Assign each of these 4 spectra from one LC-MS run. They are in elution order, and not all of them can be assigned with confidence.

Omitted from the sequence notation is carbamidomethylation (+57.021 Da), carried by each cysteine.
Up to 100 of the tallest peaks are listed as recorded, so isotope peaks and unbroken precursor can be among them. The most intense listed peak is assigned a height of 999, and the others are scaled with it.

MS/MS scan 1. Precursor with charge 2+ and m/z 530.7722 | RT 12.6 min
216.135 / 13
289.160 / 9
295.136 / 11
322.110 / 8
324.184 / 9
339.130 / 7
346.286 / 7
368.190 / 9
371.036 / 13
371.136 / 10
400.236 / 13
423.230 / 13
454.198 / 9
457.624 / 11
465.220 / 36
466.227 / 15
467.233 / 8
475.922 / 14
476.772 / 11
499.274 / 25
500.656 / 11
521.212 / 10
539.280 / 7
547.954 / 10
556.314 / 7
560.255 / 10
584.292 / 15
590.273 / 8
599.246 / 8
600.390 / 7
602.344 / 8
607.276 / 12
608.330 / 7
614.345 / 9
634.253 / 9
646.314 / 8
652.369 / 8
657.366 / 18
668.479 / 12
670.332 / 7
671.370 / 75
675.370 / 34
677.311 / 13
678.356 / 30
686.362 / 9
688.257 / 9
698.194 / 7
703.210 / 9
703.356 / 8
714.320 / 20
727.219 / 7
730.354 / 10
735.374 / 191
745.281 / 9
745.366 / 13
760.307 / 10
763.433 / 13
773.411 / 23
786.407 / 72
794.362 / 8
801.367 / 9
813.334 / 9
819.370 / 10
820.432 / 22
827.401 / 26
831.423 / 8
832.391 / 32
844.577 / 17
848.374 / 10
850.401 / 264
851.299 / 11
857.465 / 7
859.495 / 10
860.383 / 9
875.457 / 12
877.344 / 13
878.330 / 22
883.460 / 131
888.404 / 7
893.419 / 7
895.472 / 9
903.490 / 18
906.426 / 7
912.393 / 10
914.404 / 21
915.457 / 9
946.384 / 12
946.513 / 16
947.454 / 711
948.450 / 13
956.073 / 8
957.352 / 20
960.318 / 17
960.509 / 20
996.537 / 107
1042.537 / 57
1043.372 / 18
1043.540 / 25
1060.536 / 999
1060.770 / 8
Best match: LPDGPSM(+15.99)ISK
Conf.: 99%
Alternatives: none
Chemical formula: C45H77N11O16S; Neutral mass: 1059.530 Da
Assignments: 1060.536 (precursor), 947.454 (y9), 850.401 (y8), 735.374 (y7), 883.460 (y9-64), 786.407 (y8-64), 832.391 (y8-18), 678.356 (y6), 827.401 (b8), 714.320 (b7), 948.450 (y9 iso1), 216.135 (y2-18), 368.190 (y7^2+), 454.198 (int. PDGPS)

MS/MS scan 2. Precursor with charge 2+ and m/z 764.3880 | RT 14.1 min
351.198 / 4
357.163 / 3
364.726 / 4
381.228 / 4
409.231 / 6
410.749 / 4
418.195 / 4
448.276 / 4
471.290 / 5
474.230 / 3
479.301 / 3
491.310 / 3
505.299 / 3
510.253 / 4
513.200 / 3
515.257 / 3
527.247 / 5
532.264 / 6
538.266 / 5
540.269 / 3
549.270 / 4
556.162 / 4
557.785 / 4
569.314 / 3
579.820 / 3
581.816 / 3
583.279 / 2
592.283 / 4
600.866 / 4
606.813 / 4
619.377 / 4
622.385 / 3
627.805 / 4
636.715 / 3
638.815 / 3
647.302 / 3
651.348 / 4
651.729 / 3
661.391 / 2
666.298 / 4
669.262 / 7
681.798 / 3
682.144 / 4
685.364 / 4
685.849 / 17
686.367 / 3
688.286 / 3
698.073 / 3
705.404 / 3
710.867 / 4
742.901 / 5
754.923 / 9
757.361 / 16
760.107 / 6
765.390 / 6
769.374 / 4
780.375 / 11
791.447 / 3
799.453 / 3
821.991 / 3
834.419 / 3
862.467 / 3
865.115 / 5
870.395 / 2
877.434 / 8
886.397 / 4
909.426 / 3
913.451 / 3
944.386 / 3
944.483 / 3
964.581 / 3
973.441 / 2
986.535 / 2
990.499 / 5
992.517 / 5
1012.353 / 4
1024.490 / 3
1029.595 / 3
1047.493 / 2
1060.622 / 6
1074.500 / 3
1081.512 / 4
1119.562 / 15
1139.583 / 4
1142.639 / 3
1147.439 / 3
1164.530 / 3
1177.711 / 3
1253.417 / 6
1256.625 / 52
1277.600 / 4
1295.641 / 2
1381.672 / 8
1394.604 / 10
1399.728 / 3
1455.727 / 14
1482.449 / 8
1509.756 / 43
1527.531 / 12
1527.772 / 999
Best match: ASIHELEENGTISK
Conf.: 60%
Alternatives: none
Neutral mass: 1526.761 Da
Assignments: 1527.772 (precursor), 1256.625 (y11), 1119.562 (y10), 780.375 (b7), 877.434 (y8), 1381.672 (b13), 990.499 (y9), 538.266 (b5), 1277.600 (b12-17), 685.364 (y12^2+), 651.348 (b6), 448.276 (y4), 1164.530 (b11-17), 638.815 (b12-18^2+), 909.426 (b8), 505.299 (y5)

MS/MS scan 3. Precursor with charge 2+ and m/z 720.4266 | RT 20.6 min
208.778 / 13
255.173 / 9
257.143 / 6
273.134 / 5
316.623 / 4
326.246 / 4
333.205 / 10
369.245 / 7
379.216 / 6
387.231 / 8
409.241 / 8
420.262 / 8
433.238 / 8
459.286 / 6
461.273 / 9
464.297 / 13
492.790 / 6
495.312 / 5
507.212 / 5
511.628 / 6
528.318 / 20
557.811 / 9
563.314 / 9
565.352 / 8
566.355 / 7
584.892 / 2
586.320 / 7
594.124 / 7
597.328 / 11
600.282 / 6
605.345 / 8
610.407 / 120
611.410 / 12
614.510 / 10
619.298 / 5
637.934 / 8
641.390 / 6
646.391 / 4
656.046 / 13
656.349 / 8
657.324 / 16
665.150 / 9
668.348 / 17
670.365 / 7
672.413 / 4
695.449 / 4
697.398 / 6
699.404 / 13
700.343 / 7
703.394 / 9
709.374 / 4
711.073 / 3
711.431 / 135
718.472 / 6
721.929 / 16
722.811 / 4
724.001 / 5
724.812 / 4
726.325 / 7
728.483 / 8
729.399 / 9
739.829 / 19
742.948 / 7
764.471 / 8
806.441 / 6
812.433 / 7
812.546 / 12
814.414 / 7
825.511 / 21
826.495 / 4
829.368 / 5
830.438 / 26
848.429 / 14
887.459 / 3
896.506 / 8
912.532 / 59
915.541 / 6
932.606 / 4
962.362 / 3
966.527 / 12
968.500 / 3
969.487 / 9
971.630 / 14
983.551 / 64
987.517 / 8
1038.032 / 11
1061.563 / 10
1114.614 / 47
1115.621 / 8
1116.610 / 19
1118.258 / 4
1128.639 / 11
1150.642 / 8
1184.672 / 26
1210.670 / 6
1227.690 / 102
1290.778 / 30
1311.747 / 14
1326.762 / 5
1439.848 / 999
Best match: LVIMASNTPPLRK
Conf.: 90%
Alternatives: none
Chemical formula: C64H114N18O17S; Neutral mass: 1438.839 Da
Assignments: 1439.848 (precursor), 711.431 (precursor-18^2+), 610.407 (y5), 1227.690 (y11), 983.551 (y9), 912.532 (y8), 1114.614 (y10), 830.438 (b8), 825.511 (y7), 528.318 (b5), 464.297 (int. PPLR), 611.410 (y5 iso1), 966.527 (y9-17), 729.399 (b7), 557.811 (y10^2+), 605.345 (y11-18^2+), 1115.621 (y10 iso1), 812.433 (b8-18), 1210.670 (y11-17), 1326.762 (y12), 326.246 (b3)

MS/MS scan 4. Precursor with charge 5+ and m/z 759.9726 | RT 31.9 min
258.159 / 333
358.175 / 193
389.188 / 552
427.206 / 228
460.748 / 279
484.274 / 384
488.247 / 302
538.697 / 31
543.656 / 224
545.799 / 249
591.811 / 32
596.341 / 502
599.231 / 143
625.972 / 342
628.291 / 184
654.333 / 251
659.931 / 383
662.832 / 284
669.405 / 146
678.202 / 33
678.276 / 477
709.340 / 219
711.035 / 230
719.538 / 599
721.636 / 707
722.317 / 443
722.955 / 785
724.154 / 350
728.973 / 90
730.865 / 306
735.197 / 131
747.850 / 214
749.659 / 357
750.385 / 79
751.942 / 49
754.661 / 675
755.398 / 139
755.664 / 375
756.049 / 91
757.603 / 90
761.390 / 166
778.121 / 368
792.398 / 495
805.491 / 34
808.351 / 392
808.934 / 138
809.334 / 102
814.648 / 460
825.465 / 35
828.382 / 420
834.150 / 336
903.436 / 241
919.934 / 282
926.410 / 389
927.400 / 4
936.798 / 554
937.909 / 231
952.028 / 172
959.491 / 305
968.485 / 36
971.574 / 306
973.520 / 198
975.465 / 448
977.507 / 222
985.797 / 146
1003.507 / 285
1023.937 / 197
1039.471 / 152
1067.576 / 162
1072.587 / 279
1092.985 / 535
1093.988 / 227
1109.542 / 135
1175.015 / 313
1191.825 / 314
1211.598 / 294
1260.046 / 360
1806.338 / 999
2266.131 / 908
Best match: unknown
Neutral mass: 3794.827 Da

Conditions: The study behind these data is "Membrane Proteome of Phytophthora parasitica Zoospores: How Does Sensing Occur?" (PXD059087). Taxonomy: Phytophthora nicotianae. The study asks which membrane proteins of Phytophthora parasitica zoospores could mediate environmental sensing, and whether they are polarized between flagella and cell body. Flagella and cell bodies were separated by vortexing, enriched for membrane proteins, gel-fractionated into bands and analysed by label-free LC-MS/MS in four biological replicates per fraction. Conditions of this sample: material: zoospore flagella membrane fraction; time: zoospore stage; medium: V8 liquid medium, then 2% water agar for 7 days, zoospores released in water; extract: membrane-enriched (Mem-PER), SDS-PAGE gel band in-gel tryptic digest. Proteins were subjected to digestion with trypsin. Instrument for these spectra: timsTOF Pro.